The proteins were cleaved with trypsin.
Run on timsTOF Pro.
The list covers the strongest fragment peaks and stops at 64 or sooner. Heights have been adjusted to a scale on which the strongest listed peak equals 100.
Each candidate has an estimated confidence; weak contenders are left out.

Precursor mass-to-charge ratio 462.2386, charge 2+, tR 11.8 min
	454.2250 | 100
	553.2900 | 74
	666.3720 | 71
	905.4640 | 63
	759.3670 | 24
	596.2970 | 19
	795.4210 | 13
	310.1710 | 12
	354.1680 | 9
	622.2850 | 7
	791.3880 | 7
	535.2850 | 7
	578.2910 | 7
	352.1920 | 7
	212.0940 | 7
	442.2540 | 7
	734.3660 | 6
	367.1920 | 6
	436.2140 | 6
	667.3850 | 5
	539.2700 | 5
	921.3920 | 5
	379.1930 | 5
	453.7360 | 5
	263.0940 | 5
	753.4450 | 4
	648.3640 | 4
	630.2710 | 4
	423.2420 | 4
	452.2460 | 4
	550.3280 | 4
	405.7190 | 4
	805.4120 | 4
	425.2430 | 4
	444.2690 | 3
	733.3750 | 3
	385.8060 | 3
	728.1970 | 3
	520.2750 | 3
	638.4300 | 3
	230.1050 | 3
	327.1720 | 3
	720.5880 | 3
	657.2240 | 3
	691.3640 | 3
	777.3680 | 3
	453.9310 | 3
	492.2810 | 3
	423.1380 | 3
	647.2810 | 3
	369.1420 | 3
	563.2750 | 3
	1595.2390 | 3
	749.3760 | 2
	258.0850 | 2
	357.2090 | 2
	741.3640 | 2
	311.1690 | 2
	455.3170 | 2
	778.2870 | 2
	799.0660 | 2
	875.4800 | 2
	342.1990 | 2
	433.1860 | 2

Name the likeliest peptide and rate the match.
- QEIVSGYK (99%)

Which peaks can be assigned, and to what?
y2 at 310.1710; internal EIV at 342.1990; internal IVSG at 357.2090; y3 at 367.1920; y4-H2O at 436.2140; b4-H2O at 452.2460; y4 at 454.2250; y5-H2O at 535.2850; b5-H2O at 539.2700; y5 at 553.2900; b6-H2O at 596.2970; y6-H2O at 648.3640; y6 at 666.3720; a7 at 749.3760; b7 at 777.3680; y7 at 795.4210